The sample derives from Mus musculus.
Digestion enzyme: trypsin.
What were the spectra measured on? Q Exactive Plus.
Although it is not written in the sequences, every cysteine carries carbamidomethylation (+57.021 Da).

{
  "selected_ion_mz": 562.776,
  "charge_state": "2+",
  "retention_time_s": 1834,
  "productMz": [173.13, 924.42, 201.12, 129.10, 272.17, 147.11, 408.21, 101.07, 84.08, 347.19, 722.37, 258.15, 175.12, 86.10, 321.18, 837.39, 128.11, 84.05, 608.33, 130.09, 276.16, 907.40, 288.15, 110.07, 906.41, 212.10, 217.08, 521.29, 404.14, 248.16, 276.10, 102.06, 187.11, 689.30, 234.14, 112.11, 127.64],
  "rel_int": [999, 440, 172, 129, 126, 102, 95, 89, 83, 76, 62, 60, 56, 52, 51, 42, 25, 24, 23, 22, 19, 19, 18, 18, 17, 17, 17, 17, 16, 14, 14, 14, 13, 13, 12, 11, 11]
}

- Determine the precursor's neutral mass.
  Result 1123.537 Da; calc: (m/z − 1.00728) × 2.

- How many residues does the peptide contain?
  Its length is 11 residues.

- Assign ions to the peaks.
  m/z 147.11: y(1) +K
m/z 234.14: y(2) +S
m/z 321.18: y(3) +S
m/z 408.21: y(4) +S
m/z 521.29: y(5) +L
m/z 608.33: y(6) +S
m/z 722.37: y(7) +N
m/z 837.39: y(8) +D
m/z 924.42: y(9) +S
m/z 201.12: b(2) +TV
m/z 288.15: b(3) +S
m/z 129.10: y(1)-H2O
m/z 130.09: y(1)-NH3
m/z 906.41: y(9)-H2O
m/z 907.40: y(9)-NH3
m/z 173.13: a(2)
m/z 187.11: VS internal
m/z 404.14: SDNS internal
m/z 84.08: imm. K-NH3
m/z 86.10: imm. L/I

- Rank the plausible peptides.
  TVSDNSLSSSK
ID confidence: 0.99
Next best: -

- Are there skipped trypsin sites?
  Missed cleavages: none.

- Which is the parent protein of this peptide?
  Formin-binding protein 1 (Fnbp1, Q80TY0), residues 294 to 304.